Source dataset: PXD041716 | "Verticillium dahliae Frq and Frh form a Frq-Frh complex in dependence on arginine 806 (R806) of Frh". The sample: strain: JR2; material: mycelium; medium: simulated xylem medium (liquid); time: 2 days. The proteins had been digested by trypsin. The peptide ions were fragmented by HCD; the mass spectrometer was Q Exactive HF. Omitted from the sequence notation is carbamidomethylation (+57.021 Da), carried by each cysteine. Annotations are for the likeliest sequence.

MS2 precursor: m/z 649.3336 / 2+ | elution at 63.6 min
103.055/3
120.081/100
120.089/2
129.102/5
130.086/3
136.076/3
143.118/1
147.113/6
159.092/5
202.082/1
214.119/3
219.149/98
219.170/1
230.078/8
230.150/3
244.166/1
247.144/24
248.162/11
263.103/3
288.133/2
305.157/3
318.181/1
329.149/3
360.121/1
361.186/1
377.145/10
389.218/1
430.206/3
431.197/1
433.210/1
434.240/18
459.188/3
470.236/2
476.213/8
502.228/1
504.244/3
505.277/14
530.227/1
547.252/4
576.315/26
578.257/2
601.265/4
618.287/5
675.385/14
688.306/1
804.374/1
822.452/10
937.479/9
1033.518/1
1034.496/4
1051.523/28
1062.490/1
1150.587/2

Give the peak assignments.
y1 +K at 147.113; y2 +T at 248.162; y3 +W at 434.240; y4 +A at 505.277; y5 +A at 576.315; y6 +V at 675.385; y7 +F at 822.452; y8 +D at 937.479; y9 +N at 1051.523; y10 +V at 1150.587; b2 +FV at 247.144; b3 +N at 361.186; b4 +D at 476.213; y1-H2O at 129.102; y1-NH3 at 130.086; y2-H2O at 230.150; y9-H2O at 1033.518; y9-NH3 at 1034.496; b4-NH3 at 459.188; a2 at 219.149; int. ND-CO at 202.082; int. VN at 214.119; int. ND at 230.078; int. DF at 263.103; int. WT at 288.133; int. FVA at 318.181; int. NDF at 377.145; int. FVAA at 389.218; int. AAWT at 430.206; int. DFVA at 433.210; immonium F at 120.081; immonium W at 159.092

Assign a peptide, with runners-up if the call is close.
FVNDFVAAWTK - confident, 99%